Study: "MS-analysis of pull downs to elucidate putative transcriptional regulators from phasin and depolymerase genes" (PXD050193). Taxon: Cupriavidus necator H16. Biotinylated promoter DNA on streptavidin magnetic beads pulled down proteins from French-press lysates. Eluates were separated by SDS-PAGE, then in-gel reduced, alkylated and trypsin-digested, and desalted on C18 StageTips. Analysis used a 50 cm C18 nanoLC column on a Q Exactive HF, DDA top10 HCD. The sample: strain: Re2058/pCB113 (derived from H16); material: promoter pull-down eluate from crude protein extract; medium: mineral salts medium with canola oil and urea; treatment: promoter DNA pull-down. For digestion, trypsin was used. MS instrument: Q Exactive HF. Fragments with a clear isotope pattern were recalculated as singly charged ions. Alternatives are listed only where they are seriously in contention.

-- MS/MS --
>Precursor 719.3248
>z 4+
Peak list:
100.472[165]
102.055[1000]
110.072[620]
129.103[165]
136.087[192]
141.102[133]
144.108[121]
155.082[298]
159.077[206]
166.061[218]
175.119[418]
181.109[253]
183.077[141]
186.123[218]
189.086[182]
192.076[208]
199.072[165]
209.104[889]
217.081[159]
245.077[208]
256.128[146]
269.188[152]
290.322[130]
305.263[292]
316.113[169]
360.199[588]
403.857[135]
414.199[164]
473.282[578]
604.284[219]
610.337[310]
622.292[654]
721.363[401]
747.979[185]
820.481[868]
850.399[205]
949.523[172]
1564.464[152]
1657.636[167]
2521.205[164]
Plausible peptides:
1. AHPASSAVEADTGNDEDEEEPLHLGQR (confidence 0.90)
Formula: C117H180N36O49
Mass error: +0.0 ppm
Intensity explained: 73%
Cleavages seen: 10 of 26
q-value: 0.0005
Measured neutral mass: 2873.270 Da
Ions assigned:
102.055,Imm-E
110.072,Imm-H
159.077,int(AS)
175.119,y(1)
181.109,a(2)
189.086,int(DT-CO)
199.072,int(DT-H2O)
209.104,b(2)
217.081,int(DT)
245.077,int(DE)
256.128,int(PAS)
316.113,int(EAD)
360.199,y(3)
414.199,int(PASSA)
473.282,y(4)
604.284,b(7)-H2O
610.337,y(5)
622.292,b(7)
721.363,b(8)
820.481,y(7)
850.399,b(9)
949.523,y(8)